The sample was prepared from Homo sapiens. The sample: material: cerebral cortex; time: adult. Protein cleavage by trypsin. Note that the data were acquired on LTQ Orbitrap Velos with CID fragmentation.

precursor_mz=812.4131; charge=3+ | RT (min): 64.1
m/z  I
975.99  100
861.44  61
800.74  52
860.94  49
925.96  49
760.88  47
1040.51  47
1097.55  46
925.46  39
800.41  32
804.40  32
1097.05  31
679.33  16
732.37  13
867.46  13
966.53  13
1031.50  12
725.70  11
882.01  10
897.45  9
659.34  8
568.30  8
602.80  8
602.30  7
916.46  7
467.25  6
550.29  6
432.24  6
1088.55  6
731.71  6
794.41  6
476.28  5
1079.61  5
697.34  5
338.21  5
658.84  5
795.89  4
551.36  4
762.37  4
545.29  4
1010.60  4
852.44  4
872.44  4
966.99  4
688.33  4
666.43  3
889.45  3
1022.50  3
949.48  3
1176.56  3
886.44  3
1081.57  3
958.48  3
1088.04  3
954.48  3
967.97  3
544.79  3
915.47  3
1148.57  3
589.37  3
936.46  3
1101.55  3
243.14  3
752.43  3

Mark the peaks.
mz,ion
243.14,b_2
338.21,b_3-H2O
432.24,y_4
467.25,b_4-H2O
544.79,y_10²⁺
545.29,y_10²⁺ iso1
568.30,b_5-H2O
602.30,y_11²⁺
602.80,y_11²⁺ iso1
658.84,y_12²⁺
697.34,b_6-H2O
732.37,y_13²⁺
760.88,y_14²⁺
795.89,y_15-NH3²⁺
804.40,y_15²⁺
852.44,y_16-NH3²⁺
860.94,y_16²⁺
861.44,y_16²⁺ iso1
872.44,y_8-NH3
886.44,b_16-H2O²⁺
889.45,y_8
897.45,b_8-H2O
915.47,b_8
916.46,y_17-H2O²⁺
925.46,y_17²⁺
925.96,y_17²⁺ iso1
936.46,b_17-NH3²⁺
954.48,b_9-H2O
966.99,y_18-H2O²⁺
975.99,y_18²⁺
1031.50,y_19-H2O²⁺
1040.51,y_19²⁺
1088.04,y_20-H2O²⁺
1088.55,y_10
1097.05,y_20²⁺
1097.55,y_20²⁺ iso1
1101.55,b_10-H2O

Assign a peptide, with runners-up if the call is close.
{"ELLQ[Deamidated]TELSGFLDAQKDVDAVDK": 0.99}

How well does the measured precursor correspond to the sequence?
The expected m/z is 812.4111, making the error +2.4 ppm.